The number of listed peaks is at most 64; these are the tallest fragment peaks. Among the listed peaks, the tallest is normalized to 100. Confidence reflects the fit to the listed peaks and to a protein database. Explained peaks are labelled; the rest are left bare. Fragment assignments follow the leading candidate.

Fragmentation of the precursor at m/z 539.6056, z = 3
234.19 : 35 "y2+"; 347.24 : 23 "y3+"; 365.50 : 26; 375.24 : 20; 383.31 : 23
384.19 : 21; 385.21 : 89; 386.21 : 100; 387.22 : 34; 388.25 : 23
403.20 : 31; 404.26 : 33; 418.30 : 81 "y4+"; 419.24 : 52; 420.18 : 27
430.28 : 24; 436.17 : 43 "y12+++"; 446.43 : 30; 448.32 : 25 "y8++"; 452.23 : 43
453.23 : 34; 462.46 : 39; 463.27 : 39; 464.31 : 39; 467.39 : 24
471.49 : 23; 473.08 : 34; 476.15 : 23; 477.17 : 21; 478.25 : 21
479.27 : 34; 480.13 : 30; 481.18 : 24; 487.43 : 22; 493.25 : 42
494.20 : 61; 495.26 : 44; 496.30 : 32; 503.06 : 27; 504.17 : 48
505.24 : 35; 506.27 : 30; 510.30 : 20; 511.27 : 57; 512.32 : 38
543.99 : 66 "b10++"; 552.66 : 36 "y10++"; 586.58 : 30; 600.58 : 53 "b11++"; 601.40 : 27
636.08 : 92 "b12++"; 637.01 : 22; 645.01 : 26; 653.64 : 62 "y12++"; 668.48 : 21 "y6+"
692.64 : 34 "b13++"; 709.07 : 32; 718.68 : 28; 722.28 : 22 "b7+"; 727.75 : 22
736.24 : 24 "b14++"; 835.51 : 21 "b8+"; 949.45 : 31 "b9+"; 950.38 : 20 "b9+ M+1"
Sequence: [Gln->pyro-Glu]-QAESDHAINHLAISK, probability 99%
Mods: cyclisation to pyroglutamate on the N-terminus
Molecular formula: C69H109N21O24
Theoretical neutral mass: 1615.7954 Da
Precursor mass error: -0.3 ppm
Intensity explained: 30%
Bonds covered: 10 of 14
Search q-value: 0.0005
Organism: Trypanosoma cruzi
Neutral mass: 1615.795 Da

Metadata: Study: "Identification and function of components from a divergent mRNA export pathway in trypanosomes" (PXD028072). The sample material stems from Trypanosoma cruzi Dm28c. Sample details: strain: Dm28c; genotype: wild type. The protease used was trypsin. Which instrument? LTQ Orbitrap XL ETD. Fragment tolerance: 0.5 m/z.